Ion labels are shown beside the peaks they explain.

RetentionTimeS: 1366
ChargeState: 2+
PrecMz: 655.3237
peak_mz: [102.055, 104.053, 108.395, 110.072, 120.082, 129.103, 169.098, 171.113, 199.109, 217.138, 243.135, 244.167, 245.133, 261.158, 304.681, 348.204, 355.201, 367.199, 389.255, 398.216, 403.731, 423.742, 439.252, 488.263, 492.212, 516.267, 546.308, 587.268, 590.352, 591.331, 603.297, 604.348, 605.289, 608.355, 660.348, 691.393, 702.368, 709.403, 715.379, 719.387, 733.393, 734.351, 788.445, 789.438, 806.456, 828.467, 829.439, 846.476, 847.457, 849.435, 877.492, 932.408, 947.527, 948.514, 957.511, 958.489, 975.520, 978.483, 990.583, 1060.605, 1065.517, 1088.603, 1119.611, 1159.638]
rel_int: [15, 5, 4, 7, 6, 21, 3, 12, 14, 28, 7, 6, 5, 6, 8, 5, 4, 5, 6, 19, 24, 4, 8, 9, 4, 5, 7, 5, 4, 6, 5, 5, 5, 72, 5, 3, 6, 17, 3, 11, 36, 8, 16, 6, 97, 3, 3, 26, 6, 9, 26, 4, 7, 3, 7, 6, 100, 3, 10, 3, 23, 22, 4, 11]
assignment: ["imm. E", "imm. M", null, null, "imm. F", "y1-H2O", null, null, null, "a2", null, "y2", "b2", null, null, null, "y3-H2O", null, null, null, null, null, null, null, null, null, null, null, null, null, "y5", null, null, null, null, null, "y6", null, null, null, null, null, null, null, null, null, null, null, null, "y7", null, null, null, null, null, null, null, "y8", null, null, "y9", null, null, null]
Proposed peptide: MISEFVTEEPK
P(correct): 90%
Modifications: none | Calculated monoisotopic mass: 1308.6272 Da | Precursor mass error: +4.3 ppm | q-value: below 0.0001 | Protein match: CRISPR-associated protein, Cmr3 (DEACI_0432, A0A8S0Y4A1) | Location: 156-166 | Neutral mass: 1308.633 Da
Probable co-eluting peptide: KIFSQELEIAPTPLHNK (3+), giving y2 261.16, b3 389.26, y3 398.22, b5 604.35, y5 608.36, y6 709.40, b6 733.39, y7 806.46, b7 846.48, y8 877.49, b8 975.52, y9 990.58, b9 1088.60, b10 1159.64

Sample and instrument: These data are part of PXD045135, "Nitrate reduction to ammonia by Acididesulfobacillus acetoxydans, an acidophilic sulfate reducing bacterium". Sample from Acididesulfobacillus acetoxydans. Sample conditions: strain: DSM 29876; material: cells; medium: anoxic basal medium with glycerol and yeast extract; time: mid-exponential phase; treatment: nitrate as electron acceptor (20 mM nitrate). For digestion, trypsin was used. Spectra from Orbitrap Exploris 480, fragmentation method HCD.